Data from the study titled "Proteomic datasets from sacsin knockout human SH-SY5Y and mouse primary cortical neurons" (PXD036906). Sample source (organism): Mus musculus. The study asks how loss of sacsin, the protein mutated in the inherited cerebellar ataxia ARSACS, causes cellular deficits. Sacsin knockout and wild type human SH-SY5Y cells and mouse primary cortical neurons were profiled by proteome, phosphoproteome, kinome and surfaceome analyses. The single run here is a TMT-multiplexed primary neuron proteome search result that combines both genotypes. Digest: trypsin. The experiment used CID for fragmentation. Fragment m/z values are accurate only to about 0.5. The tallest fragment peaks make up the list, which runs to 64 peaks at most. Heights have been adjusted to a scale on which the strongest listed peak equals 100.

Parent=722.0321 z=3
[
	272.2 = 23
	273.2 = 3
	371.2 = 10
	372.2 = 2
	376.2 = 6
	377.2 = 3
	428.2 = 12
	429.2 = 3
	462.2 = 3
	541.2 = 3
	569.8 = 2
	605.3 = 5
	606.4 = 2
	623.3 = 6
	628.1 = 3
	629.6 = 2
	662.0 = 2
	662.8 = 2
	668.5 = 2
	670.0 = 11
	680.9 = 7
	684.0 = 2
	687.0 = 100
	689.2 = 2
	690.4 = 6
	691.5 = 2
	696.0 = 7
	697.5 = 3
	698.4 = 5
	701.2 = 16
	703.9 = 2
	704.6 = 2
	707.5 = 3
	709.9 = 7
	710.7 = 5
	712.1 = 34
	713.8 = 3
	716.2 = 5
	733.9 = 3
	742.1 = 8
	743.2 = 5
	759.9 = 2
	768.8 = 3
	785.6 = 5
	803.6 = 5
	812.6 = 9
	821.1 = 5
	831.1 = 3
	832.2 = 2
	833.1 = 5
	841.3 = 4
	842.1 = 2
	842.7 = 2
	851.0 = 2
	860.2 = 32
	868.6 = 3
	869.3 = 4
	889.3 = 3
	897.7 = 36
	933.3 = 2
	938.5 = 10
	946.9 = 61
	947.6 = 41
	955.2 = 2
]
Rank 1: [+229.1629]-TMPSNAC[+57.0215]FANVNSIGVPR - 90%
Molecular formula: C89[13C]4H151N26[15N]O28S2; Backbone bonds with an ion: 6 of 17; Protein's organism: Mus musculus; Neutral mass: 2163.074 Da
Annotation: 272.2 = y2, 371.2 = y3, 372.2 = y3 13C, 428.2 = y4, 429.2 = y4 13C, 462.2 = b2, 712.1 = b11²⁺, 812.6 = b13²⁺, 860.2 = b14-H2O²⁺, 897.7 = b15²⁺, 946.9 = b16²⁺